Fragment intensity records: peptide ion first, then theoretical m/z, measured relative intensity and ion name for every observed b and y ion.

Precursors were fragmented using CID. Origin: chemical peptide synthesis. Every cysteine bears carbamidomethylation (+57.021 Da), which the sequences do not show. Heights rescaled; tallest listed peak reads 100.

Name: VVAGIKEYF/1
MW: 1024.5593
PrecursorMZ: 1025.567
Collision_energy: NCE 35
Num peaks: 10
327.203 3 b4
440.287 19 b5
568.382 12 b6
586.287 33 y4
697.424 67 b7
699.371 5 y5
756.393 14 y6
827.430 29 y7
860.488 100 b8
926.498 2 y8

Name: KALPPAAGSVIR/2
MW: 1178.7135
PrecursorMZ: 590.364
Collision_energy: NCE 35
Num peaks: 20
175.119 3 y1
288.203 89 y2
289.687 10 b6^2
313.223 7 b3
385.730 5 y8^2
410.276 1 b4
434.256 45 y9^2
474.303 4 y4
490.798 3 y10^2
526.317 2 y11^2
531.325 3 y5
602.362 2 y6
673.399 2 y7
706.425 3 b8
770.452 13 y8
867.505 50 y9
892.525 100 b10
980.589 6 y10
1005.609 2 b11
1051.626 27 y11

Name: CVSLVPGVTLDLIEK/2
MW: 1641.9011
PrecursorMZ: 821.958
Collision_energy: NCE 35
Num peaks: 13
260.106 2 b2
347.138 2 b3
460.222 5 b4
542.816 3 y10^2
559.291 20 b5
730.435 3 y6
812.433 8 b8
831.482 3 y7
987.572 1 y9
1084.625 100 y10
1183.693 7 y11
1296.777 2 y12
1383.809 5 y13

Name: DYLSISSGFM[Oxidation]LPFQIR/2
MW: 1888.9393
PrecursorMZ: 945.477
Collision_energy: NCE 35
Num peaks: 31
279.098 1 b2
288.203 2 y2
392.182 2 b3
416.262 4 y3
479.214 3 b4
563.330 3 y4
592.298 3 b5
649.832 1 y11^2
660.383 100 y5
679.330 4 b6
706.374 2 y12^2
749.890 4 y13^2
766.362 2 b7
773.467 27 y6
806.432 9 y14^2
823.383 3 b8
887.963 1 y15^2
920.502 22 y7
970.452 4 b9
1067.571 11 y8
1117.487 12 b10
1124.592 25 y9
1211.624 18 y10
1230.571 35 b11
1298.656 44 y11
1327.624 2 b12
1411.740 5 y12
1474.692 4 b13
1498.772 4 y13
1602.751 6 b14
1715.835 8 b15

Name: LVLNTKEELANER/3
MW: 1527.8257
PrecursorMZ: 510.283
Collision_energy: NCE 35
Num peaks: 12
213.160 8 b2
326.244 1 b3
418.204 4 y3
440.287 1 b4
464.261 2 b8^2
489.242 6 y4
494.757 1 y8^2
545.280 3 y9^2
556.322 1 b10^2
602.326 9 y5
658.844 100 y11^2
708.378 5 y12^2

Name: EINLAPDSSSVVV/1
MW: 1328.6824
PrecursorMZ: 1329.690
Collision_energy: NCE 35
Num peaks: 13
541.298 5 b5
638.351 6 b6
692.346 2 y7
753.378 5 b7
789.399 79 y8
840.410 3 b8
860.436 16 y9
927.442 9 b9
973.520 3 y10
1014.474 6 b10
1087.563 10 y11
1113.542 85 b11
1212.611 100 b12

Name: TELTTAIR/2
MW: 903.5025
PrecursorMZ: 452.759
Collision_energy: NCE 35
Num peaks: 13
175.119 3 y1
231.098 61 b2
288.203 5 y2
337.713 3 y6^2
344.182 21 b3
359.240 7 y3
445.229 6 b4
460.288 15 y4
546.277 2 b5
561.336 44 y5
617.314 1 b6
674.420 100 y6
730.398 2 b7

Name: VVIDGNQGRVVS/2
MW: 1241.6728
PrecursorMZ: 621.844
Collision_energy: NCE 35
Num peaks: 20
199.144 4 b2
205.118 2 y2
312.228 2 b3
427.255 3 b4
460.288 2 y4
470.254 21 b9^2
517.309 7 y5
519.788 100 b10^2
522.775 18 y10^2
569.322 78 b11^2
572.309 1 y11^2
598.320 2 b6
645.368 2 y6
726.378 3 b7
759.411 1 y7
816.432 7 y8
931.459 10 y9
939.501 9 b9
1038.569 22 b10
1044.543 8 y10

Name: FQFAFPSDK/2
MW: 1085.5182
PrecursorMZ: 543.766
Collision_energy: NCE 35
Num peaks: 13
276.134 40 b2
406.203 1 y7^2
423.203 10 b3
446.225 19 y4
470.232 4 y8^2
494.240 8 b4
593.293 15 y5
641.308 11 b5
664.330 23 y6
738.361 2 b6
811.398 100 y7
939.457 1 y8
940.420 2 b8

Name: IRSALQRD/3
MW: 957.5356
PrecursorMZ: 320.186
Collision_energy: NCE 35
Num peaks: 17
134.045 1 y1
209.606 8 y3^2
214.634 11 b4^2
266.148 17 y4^2
270.192 2 b2
271.176 38 b5^2
290.146 11 y2
301.666 12 y5^2
335.206 5 b6^2
345.182 1 y6^2
357.224 3 b3
413.256 11 b7^2
418.204 100 y3
423.233 9 y7^2
428.262 45 b4
531.289 8 y4
541.346 7 b5

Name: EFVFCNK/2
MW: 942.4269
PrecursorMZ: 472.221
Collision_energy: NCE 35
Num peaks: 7
261.156 12 y2
277.118 6 b2
334.165 21 y5^2
376.187 4 b3
421.186 60 y3
568.255 100 y4
667.323 20 y5

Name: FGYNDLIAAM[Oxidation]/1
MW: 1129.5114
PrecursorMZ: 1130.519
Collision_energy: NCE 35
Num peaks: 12
421.212 4 y4
482.203 6 b4
534.296 7 y5
597.230 13 b5
649.323 7 y6
710.314 17 b6
763.365 8 y7
823.398 87 b7
894.436 60 b8
926.429 10 y8
965.473 100 b9
983.450 4 y9

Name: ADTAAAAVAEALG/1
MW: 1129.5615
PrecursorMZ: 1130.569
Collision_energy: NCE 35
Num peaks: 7
671.336 5 b8
742.373 4 b9
772.420 1 y9
843.457 3 y10
871.416 13 b10
942.453 55 b11
1055.537 100 b12